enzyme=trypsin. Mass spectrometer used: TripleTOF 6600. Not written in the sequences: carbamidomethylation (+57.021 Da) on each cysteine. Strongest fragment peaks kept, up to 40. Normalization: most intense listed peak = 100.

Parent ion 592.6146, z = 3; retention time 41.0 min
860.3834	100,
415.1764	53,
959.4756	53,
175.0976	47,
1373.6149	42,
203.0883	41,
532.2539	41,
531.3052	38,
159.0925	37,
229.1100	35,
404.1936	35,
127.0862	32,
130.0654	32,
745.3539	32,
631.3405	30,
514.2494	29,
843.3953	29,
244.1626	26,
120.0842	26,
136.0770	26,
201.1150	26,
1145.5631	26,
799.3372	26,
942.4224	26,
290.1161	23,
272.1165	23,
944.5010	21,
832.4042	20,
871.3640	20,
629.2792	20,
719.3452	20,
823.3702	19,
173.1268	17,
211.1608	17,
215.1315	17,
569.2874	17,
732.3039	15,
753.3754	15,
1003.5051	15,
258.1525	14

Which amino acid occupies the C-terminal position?
K (lysine).

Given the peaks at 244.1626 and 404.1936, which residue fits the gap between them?
Gap: 160.0310 | Match: cysteine (C) with carbamidomethylation | Residue mass: 160.0306

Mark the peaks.
159.0925  imm. W
203.0883  b_2+
244.1626  y_2+
290.1161  b_3+
404.1936  y_3+
415.1764  int PMW
514.2494  int PMWV
532.2539  y_4+
745.3539  y_6+
860.3834  y_7+
942.4224  y_8-NH3+
959.4756  y_8+
1145.5631  y_9+
1373.6149  y_11+

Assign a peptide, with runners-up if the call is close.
{"AMSIPMWVDNVQCPK": "almost certain, 99%"}

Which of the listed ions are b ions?
b2 and b3.